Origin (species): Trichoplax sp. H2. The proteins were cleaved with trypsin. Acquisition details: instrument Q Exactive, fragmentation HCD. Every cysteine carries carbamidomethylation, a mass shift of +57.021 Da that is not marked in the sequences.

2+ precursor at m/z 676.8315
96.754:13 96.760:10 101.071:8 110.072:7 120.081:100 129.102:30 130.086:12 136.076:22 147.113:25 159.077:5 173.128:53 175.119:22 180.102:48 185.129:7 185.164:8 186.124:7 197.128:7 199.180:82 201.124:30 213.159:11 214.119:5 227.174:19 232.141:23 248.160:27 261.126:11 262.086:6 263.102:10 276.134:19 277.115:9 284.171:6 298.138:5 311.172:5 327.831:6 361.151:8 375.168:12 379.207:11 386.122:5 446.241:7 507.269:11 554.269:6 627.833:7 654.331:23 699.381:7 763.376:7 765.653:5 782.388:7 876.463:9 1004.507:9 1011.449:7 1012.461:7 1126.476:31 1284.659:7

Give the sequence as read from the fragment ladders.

Precursor m/z 676.8315, charge 2+, neutral mass 1351.648 Da.

For the y series, read from the C-terminus and start from water plus a proton (19.018):
y1 175.119: +156.101 = R
y2 232.141: +57.022 = G
y3 379.207: +147.066 = F
y4 507.269: +128.062 = Q
y5 654.331: +147.062 = F
y6 782.388: +128.057 = Q
y8 1011.449: +229.061 = a gap that could be D + N
y9 1126.476: +115.027 = D
Between the last y ion and the whole peptide (MH+): 226.18 = a mass that would fit L/I + L/I

Putting the steps together: [226.18]D[229.061]QFQFGR. This is not a full sequence.

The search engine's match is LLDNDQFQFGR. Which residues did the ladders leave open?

LL weighs 226.168, for the gap of 226.18.
ND weighs 229.070, for the gap of 229.061.
The whole peptide comes to 1351.652 Da, against 1351.648 measured.

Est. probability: 99%
Matched peaks: 175.119 is y1, 232.141 is y2, 379.207 is y3, 507.269 is y4, 654.331 is y5, 782.388 is y6, 1011.449 is y8, 1126.476 is y9, 227.174 is b2, 199.180 is a2, 101.071 is immonium Q, 120.081 is immonium F, 1012.461 is y8 13C